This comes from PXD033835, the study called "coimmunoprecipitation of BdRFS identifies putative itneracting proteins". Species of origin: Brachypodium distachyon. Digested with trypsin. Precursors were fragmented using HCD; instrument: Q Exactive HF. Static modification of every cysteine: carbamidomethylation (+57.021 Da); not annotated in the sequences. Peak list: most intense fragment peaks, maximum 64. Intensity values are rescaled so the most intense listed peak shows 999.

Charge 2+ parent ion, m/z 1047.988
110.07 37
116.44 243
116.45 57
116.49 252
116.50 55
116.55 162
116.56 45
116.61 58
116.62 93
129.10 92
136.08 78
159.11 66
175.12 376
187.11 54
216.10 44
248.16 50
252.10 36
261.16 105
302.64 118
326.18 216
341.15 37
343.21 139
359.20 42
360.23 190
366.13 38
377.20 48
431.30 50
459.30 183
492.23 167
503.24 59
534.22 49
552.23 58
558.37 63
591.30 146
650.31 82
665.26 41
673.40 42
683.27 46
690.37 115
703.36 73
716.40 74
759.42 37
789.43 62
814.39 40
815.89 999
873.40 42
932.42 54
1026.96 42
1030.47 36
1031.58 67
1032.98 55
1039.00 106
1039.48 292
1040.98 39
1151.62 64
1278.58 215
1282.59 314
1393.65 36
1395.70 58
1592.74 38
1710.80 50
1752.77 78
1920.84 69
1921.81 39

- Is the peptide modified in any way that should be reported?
  No, nothing to report.

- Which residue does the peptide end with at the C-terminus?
  Residue: arginine (R).

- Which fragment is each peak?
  {"175.12": "y1 +R", "343.21": "y3 +PA", "503.24": "y4 +C", "703.36": "y6 +SL", "932.42": "y8 +DN", "650.31": "y11++ +PNR", "815.89": "y14++ +SML", "873.40": "y15++ +D", "187.11": "b2 +SV", "552.23": "b5 +YDS", "683.27": "b6 +M", "1278.58": "b11", "1592.74": "b14 +NSL", "1752.77": "b15 +C", "1920.84": "b17 +PA", "326.18": "y3-NH3", "1282.59": "y11-NH3", "1395.70": "y12-NH3", "534.22": "b5-H2O", "665.26": "b6-H2O", "159.11": "a2", "1039.48": "precursor-NH3++", "366.13": "int. YDS", "136.08": "imm(Y)"}

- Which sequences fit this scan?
  SVYDSMLPNRDNSLCPAR
Assignment confidence: firm
Other possibilities: none found

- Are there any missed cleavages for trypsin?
  Yes; the enzyme missed 1, after R10.